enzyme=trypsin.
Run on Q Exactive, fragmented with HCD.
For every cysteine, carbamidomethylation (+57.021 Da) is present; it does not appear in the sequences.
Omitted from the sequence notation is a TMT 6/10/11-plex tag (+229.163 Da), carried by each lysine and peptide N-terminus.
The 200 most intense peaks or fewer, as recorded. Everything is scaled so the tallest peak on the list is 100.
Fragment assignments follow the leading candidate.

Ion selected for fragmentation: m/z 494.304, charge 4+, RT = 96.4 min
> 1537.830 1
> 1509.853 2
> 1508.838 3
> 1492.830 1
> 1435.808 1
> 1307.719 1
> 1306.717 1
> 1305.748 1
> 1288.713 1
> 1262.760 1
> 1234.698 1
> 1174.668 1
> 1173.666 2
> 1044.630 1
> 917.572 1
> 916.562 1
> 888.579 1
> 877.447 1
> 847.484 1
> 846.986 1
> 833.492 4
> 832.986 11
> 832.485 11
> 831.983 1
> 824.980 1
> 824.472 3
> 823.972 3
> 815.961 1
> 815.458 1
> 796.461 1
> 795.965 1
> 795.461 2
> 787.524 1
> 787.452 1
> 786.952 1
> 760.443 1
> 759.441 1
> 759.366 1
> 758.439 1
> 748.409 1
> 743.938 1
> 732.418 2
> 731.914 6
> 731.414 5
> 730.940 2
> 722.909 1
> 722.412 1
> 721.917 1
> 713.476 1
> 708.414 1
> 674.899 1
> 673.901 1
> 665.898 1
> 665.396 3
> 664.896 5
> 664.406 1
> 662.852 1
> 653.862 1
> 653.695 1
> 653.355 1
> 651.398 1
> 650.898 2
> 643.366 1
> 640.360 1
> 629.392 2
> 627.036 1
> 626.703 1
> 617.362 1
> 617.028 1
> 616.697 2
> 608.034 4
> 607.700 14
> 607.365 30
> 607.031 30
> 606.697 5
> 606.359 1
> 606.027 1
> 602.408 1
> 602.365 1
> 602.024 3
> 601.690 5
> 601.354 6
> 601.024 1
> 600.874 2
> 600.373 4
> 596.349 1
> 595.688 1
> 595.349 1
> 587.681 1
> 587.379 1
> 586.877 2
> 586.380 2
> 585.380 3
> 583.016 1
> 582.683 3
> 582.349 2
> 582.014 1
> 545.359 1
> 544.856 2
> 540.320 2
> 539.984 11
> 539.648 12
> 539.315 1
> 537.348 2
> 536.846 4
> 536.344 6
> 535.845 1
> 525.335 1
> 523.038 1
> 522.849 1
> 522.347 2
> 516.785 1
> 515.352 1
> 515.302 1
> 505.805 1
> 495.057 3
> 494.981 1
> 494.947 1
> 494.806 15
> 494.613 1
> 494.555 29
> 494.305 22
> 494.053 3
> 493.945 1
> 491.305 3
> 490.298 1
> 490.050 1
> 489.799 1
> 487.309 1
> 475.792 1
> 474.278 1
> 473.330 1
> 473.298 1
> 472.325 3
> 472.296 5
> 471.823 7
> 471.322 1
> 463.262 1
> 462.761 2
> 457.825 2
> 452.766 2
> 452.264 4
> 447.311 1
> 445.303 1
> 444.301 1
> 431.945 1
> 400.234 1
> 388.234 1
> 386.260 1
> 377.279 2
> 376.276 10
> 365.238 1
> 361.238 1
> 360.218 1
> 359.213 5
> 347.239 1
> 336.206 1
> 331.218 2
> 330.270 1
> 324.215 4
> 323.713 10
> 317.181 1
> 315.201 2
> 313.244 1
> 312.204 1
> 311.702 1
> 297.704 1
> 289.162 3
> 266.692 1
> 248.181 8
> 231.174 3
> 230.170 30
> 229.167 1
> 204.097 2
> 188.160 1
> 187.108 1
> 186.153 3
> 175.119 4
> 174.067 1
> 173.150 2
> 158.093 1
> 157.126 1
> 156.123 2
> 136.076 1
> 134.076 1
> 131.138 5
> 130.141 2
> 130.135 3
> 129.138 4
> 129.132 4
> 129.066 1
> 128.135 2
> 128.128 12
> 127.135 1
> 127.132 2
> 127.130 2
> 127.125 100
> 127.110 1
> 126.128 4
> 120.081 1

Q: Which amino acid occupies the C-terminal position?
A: Residue: lysine (K).

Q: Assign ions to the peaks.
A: 376.276 = y1 +K, 266.692 = y2²⁺ +R, 323.713 = y3²⁺ +N, 388.234 = y4²⁺ +E, 452.264 = y5²⁺ +Q, 516.785 = y6²⁺ +E, 359.213 = b1 +E, 472.296 = b2 +I, 585.380 = b3 +L, 471.823 = b4²⁺ +K, 536.344 = b5²⁺ +E, 600.373 = b6²⁺ +Q, 664.896 = b7²⁺ +E, 721.917 = b8²⁺ +N, 515.352 = y2-NH3, 629.392 = y3-NH3, 315.201 = y3-NH3²⁺, 758.439 = y4-NH3, 331.218 = a1, 444.301 = a2, 489.799 = precursor-H2O⁴⁺, 490.050 = precursor-NH3⁴⁺, 494.305 = precursor⁴⁺, 713.476 = int ILKE, 230.170 = whole tag, 126.128 = reporter ion, 127.125 = reporter ion, 127.130 = reporter ion, 127.132 = reporter ion, 127.135 = reporter ion, 128.128 = reporter ion, 128.135 = reporter ion, 129.132 = reporter ion, 129.138 = reporter ion, 130.135 = reporter ion, 130.141 = reporter ion, 131.138 = reporter ion, 231.174 = whole tag+i, 324.215 = y3²⁺+i, 360.218 = b1+i, 377.279 = y1+i, 445.303 = a2+i, 452.766 = y5²⁺+i, 472.325 = b4²⁺+i, 473.298 = b2+i, 490.298 = precursor-NH3⁴⁺+i, 494.555 = precursor⁴⁺+i, 494.806 = precursor⁴⁺+2i, 495.057 = precursor⁴⁺+3i, 536.846 = b5²⁺+i, 537.348 = b5²⁺+2i, 600.874 = b6²⁺+i, 665.396 = b7²⁺+i, 665.898 = b7²⁺+2i, 759.441 = y4-NH3+i, 760.443 = y4-NH3+2i

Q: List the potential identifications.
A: EILKEQENRK
Match probability: 99%

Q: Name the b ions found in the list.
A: b1, b2, b3, b4, b5, b6, b7 and b8.

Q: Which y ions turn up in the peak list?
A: y1, y2, y3, y4, y5 and y6.

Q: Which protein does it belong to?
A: Parkinson disease protein 7 (PARK7, Q99497), residues 90 to 99.